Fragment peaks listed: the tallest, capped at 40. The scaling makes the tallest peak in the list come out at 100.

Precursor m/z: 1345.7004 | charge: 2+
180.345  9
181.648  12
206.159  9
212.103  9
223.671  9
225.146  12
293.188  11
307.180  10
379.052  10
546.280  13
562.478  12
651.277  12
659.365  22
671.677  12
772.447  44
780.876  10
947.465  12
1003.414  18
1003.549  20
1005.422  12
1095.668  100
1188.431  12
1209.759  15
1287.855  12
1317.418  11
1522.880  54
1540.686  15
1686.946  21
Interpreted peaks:
m/z 546.28: y4
m/z 659.37: y5
m/z 772.45: y6
m/z 1095.67: y9
m/z 1522.88: y13
Candidates: {"TAQTINDFNYGEQLPLIILANWR": 0.60}

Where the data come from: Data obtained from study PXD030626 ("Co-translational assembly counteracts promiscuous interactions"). The sample was prepared from Saccharomyces cerevisiae. Conditions of this sample: material: affinity pull-down eluate. Proteolytic enzyme: trypsin. Data were collected on Orbitrap Fusion Lumos. Note that fragments of known charge are reported as if singly charged.